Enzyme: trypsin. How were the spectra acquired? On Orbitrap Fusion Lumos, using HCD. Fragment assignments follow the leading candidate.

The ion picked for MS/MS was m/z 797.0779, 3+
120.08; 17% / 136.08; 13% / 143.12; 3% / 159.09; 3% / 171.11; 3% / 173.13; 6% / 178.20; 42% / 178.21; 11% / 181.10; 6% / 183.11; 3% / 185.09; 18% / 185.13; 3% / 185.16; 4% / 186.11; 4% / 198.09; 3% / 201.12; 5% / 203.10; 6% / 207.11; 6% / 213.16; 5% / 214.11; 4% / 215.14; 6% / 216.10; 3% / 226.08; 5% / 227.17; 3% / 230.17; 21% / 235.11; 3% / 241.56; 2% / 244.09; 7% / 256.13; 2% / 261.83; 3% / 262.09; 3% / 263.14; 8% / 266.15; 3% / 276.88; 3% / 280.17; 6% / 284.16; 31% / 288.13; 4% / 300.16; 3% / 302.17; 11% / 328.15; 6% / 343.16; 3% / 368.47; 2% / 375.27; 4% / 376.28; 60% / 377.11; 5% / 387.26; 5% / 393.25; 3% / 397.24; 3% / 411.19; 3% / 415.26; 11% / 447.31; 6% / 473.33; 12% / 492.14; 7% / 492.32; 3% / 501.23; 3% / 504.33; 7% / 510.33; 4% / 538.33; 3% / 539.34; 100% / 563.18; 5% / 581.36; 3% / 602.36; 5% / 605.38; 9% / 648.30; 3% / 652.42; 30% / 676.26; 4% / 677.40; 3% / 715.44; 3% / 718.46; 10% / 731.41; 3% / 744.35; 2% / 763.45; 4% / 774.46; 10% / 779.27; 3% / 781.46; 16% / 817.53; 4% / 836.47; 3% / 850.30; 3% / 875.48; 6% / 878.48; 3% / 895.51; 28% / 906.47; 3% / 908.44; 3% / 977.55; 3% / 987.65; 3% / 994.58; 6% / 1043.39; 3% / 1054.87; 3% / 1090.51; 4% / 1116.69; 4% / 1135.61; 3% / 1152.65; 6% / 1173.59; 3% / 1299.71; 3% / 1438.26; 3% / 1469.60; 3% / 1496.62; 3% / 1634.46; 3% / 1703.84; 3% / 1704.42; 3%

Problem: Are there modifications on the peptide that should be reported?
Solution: The answer is yes: oxidation on M8 and a TMT 6/10/11-plex tag on K19.

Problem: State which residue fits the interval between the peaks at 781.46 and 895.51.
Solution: The observed gap, 114.05, agrees with the residue mass of asparagine (N), 114.04.

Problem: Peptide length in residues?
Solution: It has 19 residues.

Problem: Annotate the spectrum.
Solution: 376.28 y1 +K(tmt) | 539.34 y2 +Y | 652.42 y3 +I | 781.46 y4 +E | 895.51 y5 +N | 994.58 y6 +V | 1152.65 y8 +GT | 1299.71 y9 +F | 203.10 b2 +TT | 302.17 b3 +V | 415.26 b4 +L | 1090.51 b10 | 763.45 y4-H2O | 878.48 y5-NH3 | 977.55 y6-NH3 | 1135.61 y8-NH3 | 185.09 b2-H2O | 284.16 b3-H2O | 397.24 b4-H2O | 510.33 b5-H2O | 581.36 b6-H2O | 387.26 a4 | 173.13 internal TV-CO | 183.11 internal TV-H2O | 185.13 internal LA | 185.16 internal VL-CO | 201.12 internal TV | 213.16 internal VL | 216.10 internal NE-CO | 226.08 internal NE-H2O | 227.17 internal LL | 244.09 internal NE | 262.09 internal M(ox)N | 300.16 internal LAD | 343.16 internal VNE | 377.11 internal DM(ox)N | 492.14 internal DM(ox)ND | 120.08 imm. F | 136.08 imm. Y | 230.17 intact tag

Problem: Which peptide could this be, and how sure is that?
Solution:
1. TTVLLADM(ox)NDFGTVNEIYK(tmt) (0.99)

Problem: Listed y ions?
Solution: y1, y2, y3, y4, y5, y6, y8 and y9.

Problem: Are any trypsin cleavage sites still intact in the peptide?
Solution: Zero missed sites.